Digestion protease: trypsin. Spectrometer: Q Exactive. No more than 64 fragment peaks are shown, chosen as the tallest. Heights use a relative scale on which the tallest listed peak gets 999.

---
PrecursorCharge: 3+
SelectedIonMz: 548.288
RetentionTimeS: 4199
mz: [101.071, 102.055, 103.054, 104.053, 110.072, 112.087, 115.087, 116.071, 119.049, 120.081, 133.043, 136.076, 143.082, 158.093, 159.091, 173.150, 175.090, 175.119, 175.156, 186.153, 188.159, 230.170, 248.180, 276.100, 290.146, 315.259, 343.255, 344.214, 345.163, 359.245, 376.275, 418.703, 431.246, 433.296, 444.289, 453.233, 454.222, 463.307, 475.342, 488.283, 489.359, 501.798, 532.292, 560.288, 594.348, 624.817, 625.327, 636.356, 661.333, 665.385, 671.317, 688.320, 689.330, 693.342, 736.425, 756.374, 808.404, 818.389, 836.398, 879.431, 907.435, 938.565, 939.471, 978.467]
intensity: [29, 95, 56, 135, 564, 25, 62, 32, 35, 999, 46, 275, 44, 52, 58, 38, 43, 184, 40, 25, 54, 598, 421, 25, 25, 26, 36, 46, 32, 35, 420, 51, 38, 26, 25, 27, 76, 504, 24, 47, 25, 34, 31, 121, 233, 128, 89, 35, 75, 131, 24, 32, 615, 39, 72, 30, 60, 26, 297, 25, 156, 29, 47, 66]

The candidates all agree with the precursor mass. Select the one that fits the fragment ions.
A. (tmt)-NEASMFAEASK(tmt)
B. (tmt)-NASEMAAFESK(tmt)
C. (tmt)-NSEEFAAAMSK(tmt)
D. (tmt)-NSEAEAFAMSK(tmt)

Candidate C. Matched b and y ion counts: 3 for A, 3 for B, 12 for C and 8 for D.

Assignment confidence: almost certain
What each peak is: 102.055 [E immonium], 104.053 [M immonium], 115.087 [int(AA-CO)], 120.081 [F immonium], 143.082 [int(AA)], 230.170 [whole tag], 344.214 [b1], 359.245 [y1-NH3], 376.275 [y1], 431.246 [b2], 463.307 [y2], 532.292 [a3], 560.288 [b3], 594.348 [y3], 661.333 [a4], 665.385 [y4], 671.317 [b4-H2O], 689.330 [b4], 736.425 [y5], 808.404 [a5], 818.389 [b5-H2O], 836.398 [b5], 907.435 [b6], 978.467 [b7]